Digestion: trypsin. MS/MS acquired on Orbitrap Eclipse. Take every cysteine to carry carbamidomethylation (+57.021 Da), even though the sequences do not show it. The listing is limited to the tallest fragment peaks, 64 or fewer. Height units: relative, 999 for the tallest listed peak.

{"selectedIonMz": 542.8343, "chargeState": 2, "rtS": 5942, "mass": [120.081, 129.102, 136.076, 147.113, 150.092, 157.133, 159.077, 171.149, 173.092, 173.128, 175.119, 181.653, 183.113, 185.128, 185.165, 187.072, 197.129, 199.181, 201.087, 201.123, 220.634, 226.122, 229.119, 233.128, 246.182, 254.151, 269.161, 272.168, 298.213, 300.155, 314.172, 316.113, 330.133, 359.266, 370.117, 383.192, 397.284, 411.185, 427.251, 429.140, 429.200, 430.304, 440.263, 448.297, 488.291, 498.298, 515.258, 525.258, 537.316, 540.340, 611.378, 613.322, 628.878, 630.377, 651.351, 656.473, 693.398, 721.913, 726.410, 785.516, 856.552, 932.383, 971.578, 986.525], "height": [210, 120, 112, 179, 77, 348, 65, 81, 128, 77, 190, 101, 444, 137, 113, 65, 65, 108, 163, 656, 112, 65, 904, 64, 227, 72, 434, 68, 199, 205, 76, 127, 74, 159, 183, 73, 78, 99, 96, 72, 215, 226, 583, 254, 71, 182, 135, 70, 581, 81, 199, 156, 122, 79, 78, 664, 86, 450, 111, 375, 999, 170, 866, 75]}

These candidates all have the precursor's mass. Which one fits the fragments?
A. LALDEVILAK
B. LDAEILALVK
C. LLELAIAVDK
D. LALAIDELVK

Answer: B
Matched ions (b and y): 4 for A, 12 for B, 3 for C and 7 for D.

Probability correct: 99%
Identified fragments: 129.102 (y1-H2O) | 147.113 (y1) | 157.133 (LA-CO internal) | 159.077 (DA-CO internal) | 173.092 (AE-CO internal) | 185.128 (LA internal) | 187.072 (DA internal) | 201.087 (AE internal) | 201.123 (a2) | 229.119 (b2) | 246.182 (y2) | 298.213 (ILA internal) | 300.155 (b3) | 314.172 (AEI internal) | 316.113 (DAE internal) | 359.266 (y3) | 397.284 (LALV internal) | 411.185 (b4-H2O) | 429.200 (b4) | 430.304 (y4) | 656.473 (y6) | 726.410 (b7) | 785.516 (y7) | 856.552 (y8) | 971.578 (y9)